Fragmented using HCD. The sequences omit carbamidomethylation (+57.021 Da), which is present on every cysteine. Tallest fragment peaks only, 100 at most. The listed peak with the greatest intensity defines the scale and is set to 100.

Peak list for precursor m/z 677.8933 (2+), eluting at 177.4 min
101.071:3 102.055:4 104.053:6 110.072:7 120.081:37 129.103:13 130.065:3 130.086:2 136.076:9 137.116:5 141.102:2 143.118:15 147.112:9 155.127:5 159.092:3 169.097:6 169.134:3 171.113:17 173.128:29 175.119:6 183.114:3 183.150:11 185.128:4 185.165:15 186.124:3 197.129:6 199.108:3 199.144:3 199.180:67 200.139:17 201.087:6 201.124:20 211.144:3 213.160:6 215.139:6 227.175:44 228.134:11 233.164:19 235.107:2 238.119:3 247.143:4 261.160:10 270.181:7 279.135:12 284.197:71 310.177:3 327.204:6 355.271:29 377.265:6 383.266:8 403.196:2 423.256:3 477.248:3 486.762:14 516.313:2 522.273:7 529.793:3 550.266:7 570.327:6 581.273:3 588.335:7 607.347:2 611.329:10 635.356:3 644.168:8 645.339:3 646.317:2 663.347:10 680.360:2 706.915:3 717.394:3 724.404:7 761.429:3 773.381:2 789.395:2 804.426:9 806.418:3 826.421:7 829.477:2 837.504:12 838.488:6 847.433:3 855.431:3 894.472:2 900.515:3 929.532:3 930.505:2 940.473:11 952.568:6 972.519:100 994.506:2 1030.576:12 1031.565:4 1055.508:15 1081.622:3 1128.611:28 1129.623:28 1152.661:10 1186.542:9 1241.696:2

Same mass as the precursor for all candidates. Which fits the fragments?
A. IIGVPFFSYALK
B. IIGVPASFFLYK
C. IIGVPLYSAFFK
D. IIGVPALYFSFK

Answer: B
How many b and y ions does each candidate match? 8 for A, 13 for B, 8 for C and 9 for D.

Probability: 99%
Ion assignments: y1+ (147.112) | y2+ (310.177) | y3+ (423.256) | y4+ (570.327) | y5+ (717.394) | y6+ (804.426) | y8+ (972.519) | y8++ (486.762) | y10+ (1128.611) | y11+ (1241.696) | b2+ (227.175) | b3+ (284.197) | b4+ (383.266) | y1-H2O+ (129.103) | y1-NH3+ (130.086) | a2+ (199.180) | a4+ (355.271) | int(PA-CO) (141.102) | int(IG-CO) (143.118) | int(PA) (169.097) | int(VP-CO) (169.134) | int(IG) (171.113) | int(VP) (197.129) | int(FL-CO) (233.164) | int(SF) (235.107) | int(FL) (261.160) | int(IGV) (270.181) | int(PASF) (403.196) | int(PASFF) (550.266) | int(PASFFL) (663.347) | imm F (120.081) | imm Y (136.076) | y10+ iso1 (1129.623)